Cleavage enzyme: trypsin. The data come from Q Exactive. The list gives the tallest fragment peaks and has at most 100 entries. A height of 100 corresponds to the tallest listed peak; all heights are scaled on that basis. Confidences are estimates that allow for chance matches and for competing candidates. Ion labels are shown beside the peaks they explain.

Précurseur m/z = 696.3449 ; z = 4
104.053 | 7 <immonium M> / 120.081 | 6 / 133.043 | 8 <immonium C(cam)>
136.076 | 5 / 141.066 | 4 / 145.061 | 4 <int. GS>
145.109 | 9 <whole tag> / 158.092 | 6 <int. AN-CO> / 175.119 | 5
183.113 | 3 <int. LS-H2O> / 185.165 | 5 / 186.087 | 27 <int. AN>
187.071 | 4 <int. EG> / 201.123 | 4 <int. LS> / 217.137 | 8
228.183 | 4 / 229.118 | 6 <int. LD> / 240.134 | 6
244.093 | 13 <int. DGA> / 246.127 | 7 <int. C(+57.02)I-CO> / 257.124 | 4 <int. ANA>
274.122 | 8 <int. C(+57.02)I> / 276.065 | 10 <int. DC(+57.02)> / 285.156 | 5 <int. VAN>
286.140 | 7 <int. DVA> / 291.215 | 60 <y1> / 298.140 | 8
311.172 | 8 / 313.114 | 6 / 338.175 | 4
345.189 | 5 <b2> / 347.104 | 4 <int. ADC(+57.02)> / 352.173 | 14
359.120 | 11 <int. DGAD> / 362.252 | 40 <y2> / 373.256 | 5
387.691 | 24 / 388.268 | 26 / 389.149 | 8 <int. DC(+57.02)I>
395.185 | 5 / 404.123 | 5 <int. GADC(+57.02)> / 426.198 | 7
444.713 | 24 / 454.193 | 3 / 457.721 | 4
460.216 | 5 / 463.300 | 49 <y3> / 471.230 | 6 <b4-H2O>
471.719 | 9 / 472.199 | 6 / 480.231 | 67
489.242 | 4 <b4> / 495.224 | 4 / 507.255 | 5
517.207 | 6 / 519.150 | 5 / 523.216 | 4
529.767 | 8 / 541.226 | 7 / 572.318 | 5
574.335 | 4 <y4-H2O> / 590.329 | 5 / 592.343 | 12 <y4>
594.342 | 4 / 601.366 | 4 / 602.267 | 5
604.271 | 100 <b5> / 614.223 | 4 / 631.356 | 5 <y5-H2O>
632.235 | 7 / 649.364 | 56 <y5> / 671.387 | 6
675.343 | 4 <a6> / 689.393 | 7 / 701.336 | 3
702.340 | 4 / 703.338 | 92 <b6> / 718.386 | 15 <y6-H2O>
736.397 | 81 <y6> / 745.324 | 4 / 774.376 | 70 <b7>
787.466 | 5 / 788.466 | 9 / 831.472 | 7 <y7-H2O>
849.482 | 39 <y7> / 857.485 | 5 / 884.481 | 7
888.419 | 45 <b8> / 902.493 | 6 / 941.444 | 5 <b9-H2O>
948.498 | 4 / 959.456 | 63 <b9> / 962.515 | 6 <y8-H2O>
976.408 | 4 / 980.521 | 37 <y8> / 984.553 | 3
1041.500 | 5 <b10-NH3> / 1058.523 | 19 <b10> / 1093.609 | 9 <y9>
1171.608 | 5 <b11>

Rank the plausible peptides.
(+144.10)-AEGSDVANAVLDGADC(+57.02)IMLSGETAK(+144.10) (99%)

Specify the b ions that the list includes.
b2, b4, b5, b6, b7, b8, b9, b10 and b11.

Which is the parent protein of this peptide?
Pyruvate kinase PKM (Pkm, P52480), residues 343 to 367.

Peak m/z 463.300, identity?
m/z 463.300 is y3: the last 3 residues (TAK), charge 1+.